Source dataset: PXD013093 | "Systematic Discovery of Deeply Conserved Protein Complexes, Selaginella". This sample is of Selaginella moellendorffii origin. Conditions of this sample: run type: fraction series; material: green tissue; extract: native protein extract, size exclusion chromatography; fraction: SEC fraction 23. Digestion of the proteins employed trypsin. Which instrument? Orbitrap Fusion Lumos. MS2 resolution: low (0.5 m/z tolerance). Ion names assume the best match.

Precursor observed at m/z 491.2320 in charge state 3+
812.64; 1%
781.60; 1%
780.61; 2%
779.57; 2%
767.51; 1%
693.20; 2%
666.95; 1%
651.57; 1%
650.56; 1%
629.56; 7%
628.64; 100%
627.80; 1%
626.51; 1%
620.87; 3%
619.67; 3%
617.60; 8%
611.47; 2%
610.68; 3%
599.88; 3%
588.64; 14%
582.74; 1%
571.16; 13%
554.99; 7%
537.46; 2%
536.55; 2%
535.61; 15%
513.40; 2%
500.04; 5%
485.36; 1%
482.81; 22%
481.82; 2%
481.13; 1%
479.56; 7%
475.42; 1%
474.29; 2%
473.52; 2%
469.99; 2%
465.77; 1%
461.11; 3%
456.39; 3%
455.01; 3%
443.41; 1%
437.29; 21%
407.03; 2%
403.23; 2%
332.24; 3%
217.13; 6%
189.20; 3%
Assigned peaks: 189.20 [a2], 217.13 [b2], 332.24 [b3], 474.29 [b5], 500.04 [y9²⁺], 535.61 [y10²⁺], 571.16 [y11²⁺], 628.64 [y12²⁺], 693.20 [y13²⁺]
Peptide: SEDAAGEWIHTAGK (almost certain, 99%)
Chemical formula: C63H94N18O23 | Error: +0.2 ppm | Cleavages seen: 5 of 13 | Observed mass: 1470.674 Da